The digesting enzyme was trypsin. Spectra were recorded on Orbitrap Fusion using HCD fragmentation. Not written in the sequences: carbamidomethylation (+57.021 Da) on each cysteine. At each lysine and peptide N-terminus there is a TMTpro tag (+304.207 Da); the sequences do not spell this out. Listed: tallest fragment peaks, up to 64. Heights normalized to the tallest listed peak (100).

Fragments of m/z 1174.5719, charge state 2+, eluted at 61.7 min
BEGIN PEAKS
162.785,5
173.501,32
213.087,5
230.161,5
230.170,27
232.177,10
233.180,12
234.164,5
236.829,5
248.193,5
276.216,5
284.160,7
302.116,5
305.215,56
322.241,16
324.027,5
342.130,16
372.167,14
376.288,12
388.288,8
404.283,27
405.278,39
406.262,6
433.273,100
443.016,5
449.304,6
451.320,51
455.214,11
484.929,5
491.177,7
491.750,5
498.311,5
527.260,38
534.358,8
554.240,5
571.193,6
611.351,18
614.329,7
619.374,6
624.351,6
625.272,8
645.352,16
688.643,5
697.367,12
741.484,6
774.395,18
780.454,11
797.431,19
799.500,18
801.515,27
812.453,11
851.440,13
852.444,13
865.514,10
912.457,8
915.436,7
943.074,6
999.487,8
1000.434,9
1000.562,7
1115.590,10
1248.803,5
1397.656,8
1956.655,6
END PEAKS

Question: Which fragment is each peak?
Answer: y1 +K = 451.320; y2 +C = 611.351; y3 +W = 797.431; y4 +D = 912.457; y5 +S = 999.487; b1 +Q = 433.273; b3 +PD = 645.352; b4 +E = 774.395; b6 +LL = 1000.562; b7 +D = 1115.590; a1 = 405.278; int. PDE = 342.130; int. PDEL = 455.214; whole tag = 305.215

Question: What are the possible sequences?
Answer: QPDELLDSM(ox)SDWCK
Certainty: 99%

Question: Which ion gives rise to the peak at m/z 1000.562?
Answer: Assignment for m/z 1000.562: b6, i.e. the first 6 residues (QPDELL), charge 1+.